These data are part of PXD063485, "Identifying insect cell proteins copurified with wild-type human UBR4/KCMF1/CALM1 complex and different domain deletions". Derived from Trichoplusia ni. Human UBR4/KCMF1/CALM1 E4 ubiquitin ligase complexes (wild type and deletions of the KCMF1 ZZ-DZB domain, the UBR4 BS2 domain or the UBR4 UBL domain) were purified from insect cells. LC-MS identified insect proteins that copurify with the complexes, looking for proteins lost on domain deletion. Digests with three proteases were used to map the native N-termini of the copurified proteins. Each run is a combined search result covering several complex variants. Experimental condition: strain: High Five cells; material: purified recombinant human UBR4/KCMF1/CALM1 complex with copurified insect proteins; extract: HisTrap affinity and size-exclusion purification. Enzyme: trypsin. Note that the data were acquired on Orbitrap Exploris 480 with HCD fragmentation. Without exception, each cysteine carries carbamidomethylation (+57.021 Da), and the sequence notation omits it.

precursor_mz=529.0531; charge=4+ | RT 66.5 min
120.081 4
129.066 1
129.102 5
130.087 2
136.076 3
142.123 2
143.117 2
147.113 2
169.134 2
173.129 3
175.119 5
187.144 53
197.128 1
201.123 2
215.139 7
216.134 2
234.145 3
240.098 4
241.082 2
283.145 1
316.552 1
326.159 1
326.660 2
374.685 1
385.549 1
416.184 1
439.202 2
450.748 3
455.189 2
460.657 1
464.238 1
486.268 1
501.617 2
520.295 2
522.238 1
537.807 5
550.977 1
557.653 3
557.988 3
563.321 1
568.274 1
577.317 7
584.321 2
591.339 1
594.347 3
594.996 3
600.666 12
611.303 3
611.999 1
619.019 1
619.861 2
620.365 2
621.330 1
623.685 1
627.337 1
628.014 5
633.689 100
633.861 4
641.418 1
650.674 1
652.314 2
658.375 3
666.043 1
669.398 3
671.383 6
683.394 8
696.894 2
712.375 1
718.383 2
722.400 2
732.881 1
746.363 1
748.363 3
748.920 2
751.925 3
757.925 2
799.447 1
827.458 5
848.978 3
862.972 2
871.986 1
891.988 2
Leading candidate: TIVERAQQLSIRVTNSAAR [99%]
Modifications: none
Matched intensity: 64%
Bond coverage: 11 of 18
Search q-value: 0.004
Protein's organism: Trichoplusia ni
Fragment assignments: y1+ (175.12); y7+ (718.38); y10++ (537.81); y11++ (594.35); y12++ (658.38); y13++ (722.40); y14++ (757.93); y15+++ (557.65); y16+++ (600.67); y16++++ (450.75); y17+++ (633.69); y18+++ (671.38); b2+ (215.14); b9++ (520.30); y14-H2O++ (748.92); y15-NH3++ (827.46); y16-NH3++ (891.99); b2-H2O+ (197.13); a2+ (187.14); internal LS-CO (173.13); internal LS (201.12); y15+++ M+1 (557.99)